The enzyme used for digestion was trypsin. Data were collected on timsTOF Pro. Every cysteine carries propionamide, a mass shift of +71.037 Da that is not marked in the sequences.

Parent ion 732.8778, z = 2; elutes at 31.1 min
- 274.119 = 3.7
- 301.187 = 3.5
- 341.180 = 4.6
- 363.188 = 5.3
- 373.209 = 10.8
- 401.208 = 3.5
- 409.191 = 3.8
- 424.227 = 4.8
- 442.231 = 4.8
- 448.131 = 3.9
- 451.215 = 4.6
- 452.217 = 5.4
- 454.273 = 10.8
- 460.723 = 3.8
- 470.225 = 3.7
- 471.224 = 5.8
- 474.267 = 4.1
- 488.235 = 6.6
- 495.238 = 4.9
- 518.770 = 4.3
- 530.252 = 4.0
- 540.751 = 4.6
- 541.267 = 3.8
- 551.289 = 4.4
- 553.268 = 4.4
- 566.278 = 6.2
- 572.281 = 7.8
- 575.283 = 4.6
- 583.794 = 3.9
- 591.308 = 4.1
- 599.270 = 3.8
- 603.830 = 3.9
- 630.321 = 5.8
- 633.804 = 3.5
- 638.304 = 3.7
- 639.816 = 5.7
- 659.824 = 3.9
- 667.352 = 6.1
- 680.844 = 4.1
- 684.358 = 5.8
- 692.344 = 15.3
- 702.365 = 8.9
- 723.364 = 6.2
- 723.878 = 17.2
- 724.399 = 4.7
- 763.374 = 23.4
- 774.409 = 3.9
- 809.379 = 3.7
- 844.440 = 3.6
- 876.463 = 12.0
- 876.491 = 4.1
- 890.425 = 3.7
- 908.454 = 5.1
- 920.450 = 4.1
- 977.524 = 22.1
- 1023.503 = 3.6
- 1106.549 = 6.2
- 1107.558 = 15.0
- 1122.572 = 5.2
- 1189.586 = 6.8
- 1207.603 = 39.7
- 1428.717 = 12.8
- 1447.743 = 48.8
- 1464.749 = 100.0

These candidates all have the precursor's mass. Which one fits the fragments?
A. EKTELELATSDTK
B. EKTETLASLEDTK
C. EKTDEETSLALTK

It's B: EKTETLASLEDTK. The matched b and y ions number 6 for A, 10 for B and 3 for C.

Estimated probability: 0.99
Peak assignments: 363.188 is y3 +DTK; 692.344 is y6 +SLE; 763.374 is y7 +A; 876.463 is y8 +L; 977.524 is y9 +T; 1106.549 is y10 +E; 1207.603 is y11 +T; 488.235 is b4; 702.365 is b6 +TL; 659.824 is b12 2+; 1189.586 is y11-H2O; 341.180 is b3-H2O; 470.225 is b4-H2O; 684.358 is b6-H2O; 723.878 is p-H2O 2+; 1464.749 is p; 373.209 is internal-TLAS